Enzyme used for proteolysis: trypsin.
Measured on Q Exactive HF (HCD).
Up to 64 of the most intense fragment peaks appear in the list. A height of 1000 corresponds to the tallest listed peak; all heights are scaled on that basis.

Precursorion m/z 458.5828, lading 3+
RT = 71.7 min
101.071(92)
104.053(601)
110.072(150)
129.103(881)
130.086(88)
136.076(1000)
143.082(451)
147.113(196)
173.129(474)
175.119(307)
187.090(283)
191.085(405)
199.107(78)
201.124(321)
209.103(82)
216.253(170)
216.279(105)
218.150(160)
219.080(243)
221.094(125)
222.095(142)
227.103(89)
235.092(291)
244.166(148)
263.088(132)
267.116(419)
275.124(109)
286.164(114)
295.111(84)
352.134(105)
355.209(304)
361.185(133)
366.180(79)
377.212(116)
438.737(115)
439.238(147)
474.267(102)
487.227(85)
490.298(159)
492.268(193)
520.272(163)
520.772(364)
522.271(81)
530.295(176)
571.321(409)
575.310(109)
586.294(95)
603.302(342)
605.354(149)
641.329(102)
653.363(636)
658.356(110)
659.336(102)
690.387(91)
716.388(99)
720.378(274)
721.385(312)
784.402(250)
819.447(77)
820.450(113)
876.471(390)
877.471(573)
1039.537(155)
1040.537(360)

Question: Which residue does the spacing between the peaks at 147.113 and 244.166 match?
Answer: The gap comes to 97.053. The residue that fits is proline (P), residue mass 97.053.

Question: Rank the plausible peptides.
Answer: RPWYIQGAASPK, probability 0.99

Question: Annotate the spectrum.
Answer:
y1	147.11
y2	244.17
y6	530.30
y7	658.36
b4	603.30
b5	716.39
b9 2+	522.27
y1-H2O	129.10
y1-NH3	130.09
y7-NH3	641.33
y8-H2O 2+	377.21
a4	575.31
imm. Q	101.07
imm. Y	136.08